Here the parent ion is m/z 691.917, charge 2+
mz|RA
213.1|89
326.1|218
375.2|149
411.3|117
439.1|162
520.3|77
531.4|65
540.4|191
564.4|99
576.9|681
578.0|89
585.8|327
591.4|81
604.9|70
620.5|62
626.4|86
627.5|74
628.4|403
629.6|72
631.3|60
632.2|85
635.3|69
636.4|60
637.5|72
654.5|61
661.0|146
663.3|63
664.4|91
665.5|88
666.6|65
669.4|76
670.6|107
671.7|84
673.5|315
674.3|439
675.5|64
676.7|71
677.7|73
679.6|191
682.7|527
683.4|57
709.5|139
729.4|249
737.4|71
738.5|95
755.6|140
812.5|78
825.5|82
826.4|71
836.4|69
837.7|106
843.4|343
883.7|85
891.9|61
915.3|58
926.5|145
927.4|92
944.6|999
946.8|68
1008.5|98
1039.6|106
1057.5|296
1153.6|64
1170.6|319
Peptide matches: {"LVLLTNTPGVLDK": "secure"}
Modified residues: none; Elemental formula: C63H111N15O19; Calculated mass: 1381.8181 Da; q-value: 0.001
Ions assigned:
213.1	b2
326.1	b3
375.2	y3
411.3	a4
439.1	b4
531.4	y5
540.4	b5
576.9	y11-H2O²⁺
585.8	y11²⁺
626.4	y12-H2O²⁺ or a6
628.4	y6
635.3	y12²⁺
637.5	b6-NH3
654.5	b6
682.7	parent-H2O²⁺
729.4	y7
737.4	b7-H2O
738.5	b7-NH3
755.6	b7
825.5	y8-H2O
843.4	y8
926.5	y9-H2O
927.4	y9-H2O iso1
944.6	y9
1008.5	b10
1039.6	y10-H2O
1057.5	y10
1153.6	y11-NH3
1170.6	y11

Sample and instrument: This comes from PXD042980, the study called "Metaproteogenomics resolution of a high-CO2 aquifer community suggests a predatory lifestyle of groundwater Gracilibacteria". Conditions of this sample: organism: groundwater microbial community; material: filtered groundwater biomass; setting: high-CO2 cold-water geyser groundwater; extract: SDS protein extract, in-gel tryptic digest. Protease used: trypsin. Data were collected with CID fragmentation on LTQ Orbitrap Elite. Expect fragment mass errors of up to 0.5 m/z.